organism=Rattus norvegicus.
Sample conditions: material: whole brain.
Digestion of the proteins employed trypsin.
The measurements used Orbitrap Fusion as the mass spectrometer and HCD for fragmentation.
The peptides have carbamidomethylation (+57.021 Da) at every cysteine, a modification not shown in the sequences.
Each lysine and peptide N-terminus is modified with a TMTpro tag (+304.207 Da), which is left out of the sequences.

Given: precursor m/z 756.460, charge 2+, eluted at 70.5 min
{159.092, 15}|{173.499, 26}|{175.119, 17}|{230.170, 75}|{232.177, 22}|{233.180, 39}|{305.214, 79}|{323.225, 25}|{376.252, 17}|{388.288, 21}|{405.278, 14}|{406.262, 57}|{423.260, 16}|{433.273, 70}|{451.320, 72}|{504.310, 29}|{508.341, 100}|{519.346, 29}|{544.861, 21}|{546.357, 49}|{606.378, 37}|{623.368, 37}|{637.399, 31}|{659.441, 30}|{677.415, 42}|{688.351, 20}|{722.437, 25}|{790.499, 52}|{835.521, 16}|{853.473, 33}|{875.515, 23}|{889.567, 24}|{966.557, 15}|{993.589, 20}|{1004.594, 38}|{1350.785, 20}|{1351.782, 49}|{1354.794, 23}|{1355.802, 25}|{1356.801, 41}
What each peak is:
| m/z | ion |
|---|---|
| 451.320 | y1 |
| 637.399 | y2 |
| 853.473 | y4 |
| 966.557 | y5 |
| 433.273 | b1 |
| 546.357 | b2 |
| 659.441 | b3 |
| 875.515 | b5 |
| 405.278 | a1 |
| 159.092 | imm. W |
| 305.214 | cleaved tag |
Peptide: QLISEWK
Probability correct: 98%
Mods: only the fixed ones | Intensity explained: 31% | Cleavages seen: 5 of 6 | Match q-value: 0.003 | Observed mass: 1510.905 Da